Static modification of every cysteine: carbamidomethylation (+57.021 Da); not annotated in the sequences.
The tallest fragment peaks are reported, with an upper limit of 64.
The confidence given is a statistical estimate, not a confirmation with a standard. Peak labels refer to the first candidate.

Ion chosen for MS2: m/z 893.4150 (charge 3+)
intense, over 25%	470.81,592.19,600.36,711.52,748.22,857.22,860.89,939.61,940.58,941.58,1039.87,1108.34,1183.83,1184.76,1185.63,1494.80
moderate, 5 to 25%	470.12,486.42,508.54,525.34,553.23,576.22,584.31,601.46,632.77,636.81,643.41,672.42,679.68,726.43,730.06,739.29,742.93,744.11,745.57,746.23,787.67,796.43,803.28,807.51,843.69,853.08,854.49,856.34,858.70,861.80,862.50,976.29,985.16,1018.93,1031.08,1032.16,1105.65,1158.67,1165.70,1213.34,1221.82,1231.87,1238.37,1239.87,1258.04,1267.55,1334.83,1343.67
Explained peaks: 486.42 y4-17 | 592.19 b5 | 600.36 y5 | 601.46 y5 13C | 672.42 y11^2+ | 711.52 y6-17 | 748.22 b13^2+ | 796.43 b14^2+ | 807.51 b7 | 843.69 y14^2+ | 939.61 y8 | 1039.87 b18^2+ | 1105.65 b10 | 1165.70 y10-18 | 1183.83 y10 | 1184.76 y10 13C | 1238.37 y21^2+ | 1334.83 b12 | 1343.67 y11 | 1494.80 b13
Candidates:
  TTCTKSQANLDNCPFPNQPDLQK via the M+1 peak	low
  TTCTKSQANLDNCPFPN(deam)QPDLQK	very low
  TTCTKSQANLDN(deam)CPFPNQPDLQK	very low
  TTCTKSQANLDNCPFPNQ(deam)PDLQK	very low

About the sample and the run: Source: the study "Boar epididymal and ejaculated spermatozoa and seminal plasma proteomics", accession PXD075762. The sample derives from Sus scrofa domesticus. The sample: strain: Pietrain; material: epididymal spermatozoa; health: mature fertile; fraction: gel band 18; extract: SDS extraction, SDS-PAGE in-gel tryptic digest. The protease used was trypsin. Precursors were fragmented using CID; instrument: LTQ Orbitrap Velos. Low-resolution MS/MS; allow 0.5 m/z on fragment masses.